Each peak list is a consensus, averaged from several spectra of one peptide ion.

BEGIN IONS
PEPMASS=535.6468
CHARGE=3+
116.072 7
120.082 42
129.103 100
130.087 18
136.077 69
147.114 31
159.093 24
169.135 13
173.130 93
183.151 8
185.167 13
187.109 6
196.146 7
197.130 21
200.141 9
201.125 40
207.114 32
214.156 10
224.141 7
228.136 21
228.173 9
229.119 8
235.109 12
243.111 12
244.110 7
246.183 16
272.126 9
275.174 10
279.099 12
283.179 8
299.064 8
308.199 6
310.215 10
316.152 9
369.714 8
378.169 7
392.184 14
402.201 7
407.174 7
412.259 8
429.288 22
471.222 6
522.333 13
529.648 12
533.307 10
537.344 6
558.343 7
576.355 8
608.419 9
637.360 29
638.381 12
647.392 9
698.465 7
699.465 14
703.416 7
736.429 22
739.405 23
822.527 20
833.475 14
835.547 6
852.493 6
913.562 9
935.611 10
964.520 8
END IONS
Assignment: QLIKTGDIVDYLVK [90%]
Mods: none
Formula: C74H125N17O22
Explained intensity: 39%
Residues whose order the peaks leave open: Q1-I8, Y11-L12
Peak assignments:
129.103: y1-18
130.087: y1-17
136.077: Imm-Y
147.114: y1
214.156: a2
224.141: b2-18
228.173: y2-18
246.183: y2
369.714: b7-18^2
378.169: int(VDY)
392.184: int(DYL)
402.201: int(KTGD)
522.333: y4
529.648: p-18^3
533.307: b10-18^2
637.360: y5
736.429: y6
739.405: b7-17
852.493: b8-17

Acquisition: Sample: Escherichia coli. Fragmentation by HCD.